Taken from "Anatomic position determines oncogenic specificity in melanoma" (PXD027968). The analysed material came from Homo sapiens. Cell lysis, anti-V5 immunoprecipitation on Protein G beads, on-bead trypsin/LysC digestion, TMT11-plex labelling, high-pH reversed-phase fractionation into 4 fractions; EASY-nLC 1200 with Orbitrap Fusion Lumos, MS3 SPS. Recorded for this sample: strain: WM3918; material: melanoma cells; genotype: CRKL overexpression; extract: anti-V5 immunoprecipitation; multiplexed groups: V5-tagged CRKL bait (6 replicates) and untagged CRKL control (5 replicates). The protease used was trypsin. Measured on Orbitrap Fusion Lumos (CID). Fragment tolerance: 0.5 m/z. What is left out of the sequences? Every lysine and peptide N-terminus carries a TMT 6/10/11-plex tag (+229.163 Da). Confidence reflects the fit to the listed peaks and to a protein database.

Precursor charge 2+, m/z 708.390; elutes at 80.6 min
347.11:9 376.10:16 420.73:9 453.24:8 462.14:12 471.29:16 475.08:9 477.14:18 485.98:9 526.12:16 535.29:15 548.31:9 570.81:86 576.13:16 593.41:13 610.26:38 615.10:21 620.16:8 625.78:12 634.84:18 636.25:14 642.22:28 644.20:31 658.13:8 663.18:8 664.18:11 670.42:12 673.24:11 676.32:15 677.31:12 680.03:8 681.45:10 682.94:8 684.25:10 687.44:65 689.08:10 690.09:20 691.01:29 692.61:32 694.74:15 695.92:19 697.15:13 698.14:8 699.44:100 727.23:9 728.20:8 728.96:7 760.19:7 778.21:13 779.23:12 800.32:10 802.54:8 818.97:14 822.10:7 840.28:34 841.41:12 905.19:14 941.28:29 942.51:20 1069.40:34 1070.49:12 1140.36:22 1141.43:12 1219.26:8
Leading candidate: LQQQLTQAQE (99%)
Intensity explained: 29%
Cleavages seen: 6 of 9
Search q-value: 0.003
Species: Homo sapiens
Precursor neutral mass: 1414.765 Da
Peptide ends: one end was not made by the enzyme
Fragment matches:
m/z 347.11: y3
m/z 475.08: y4
m/z 576.13: y5
m/z 689.08: y6
m/z 471.29: b2
m/z 727.23: b4
m/z 840.28: b5
m/z 941.28: b6
m/z 1069.40: b7
m/z 1140.36: b8
m/z 453.24: b2-H2O
m/z 822.10: b5-H2O
m/z 699.44: precursor-H2O^2+
m/z 841.41: b5 13C
m/z 1070.49: b7 13C
m/z 1141.43: b8 13C